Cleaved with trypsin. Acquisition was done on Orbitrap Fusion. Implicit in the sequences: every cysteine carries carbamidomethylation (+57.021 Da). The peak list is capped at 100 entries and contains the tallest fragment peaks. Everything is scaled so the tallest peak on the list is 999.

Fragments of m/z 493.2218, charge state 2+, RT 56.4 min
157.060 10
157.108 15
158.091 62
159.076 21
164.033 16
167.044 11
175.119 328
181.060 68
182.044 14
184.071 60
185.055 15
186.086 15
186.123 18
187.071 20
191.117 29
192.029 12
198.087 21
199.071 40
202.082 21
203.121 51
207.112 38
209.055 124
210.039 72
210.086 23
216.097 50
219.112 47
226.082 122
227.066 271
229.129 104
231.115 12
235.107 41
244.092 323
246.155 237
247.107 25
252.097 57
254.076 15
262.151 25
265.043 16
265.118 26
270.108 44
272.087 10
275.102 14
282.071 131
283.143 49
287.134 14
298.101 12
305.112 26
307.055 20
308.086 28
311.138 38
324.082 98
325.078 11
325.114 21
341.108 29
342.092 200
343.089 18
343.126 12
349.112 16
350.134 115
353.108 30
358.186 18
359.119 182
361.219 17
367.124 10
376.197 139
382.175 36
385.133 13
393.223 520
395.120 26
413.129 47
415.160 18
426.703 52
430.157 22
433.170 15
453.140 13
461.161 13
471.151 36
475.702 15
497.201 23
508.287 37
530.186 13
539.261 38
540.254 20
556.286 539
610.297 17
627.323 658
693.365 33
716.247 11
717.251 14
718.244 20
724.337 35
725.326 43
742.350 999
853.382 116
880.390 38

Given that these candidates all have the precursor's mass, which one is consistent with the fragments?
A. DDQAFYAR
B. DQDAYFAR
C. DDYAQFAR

DQDAYFAR, listed as B.

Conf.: 99%
Identified fragments:
ion	m/z
y6	742.350
y5	627.323
y4	556.286
y3	393.223
y1	175.119
b2	244.092
b2-NH3	227.066
y2	246.155
b3-NH3	342.092
b3	359.119
y3-NH3	376.197
b2-H2O	226.082
y7-NH3	853.382
internal DAY	350.134
y2-NH3	229.129
y1-NH3	158.091
y7-H2O++	426.703
a2	216.097
internal YF-CO	283.143
b4-NH3	413.129
internal FA	219.112
y6-NH3	725.326
internal AY	235.107
internal AY-CO	207.112
internal YF	311.138
y4-NH3	539.261
internal AYF	382.175
y6-H2O	724.337
internal FA-CO	191.117
b3-H2O	341.108
internal DAYF	497.201
b4	430.157
internal DA-CO	159.076
internal DA	187.071
y5-NH3	610.297
y1-H2O	157.108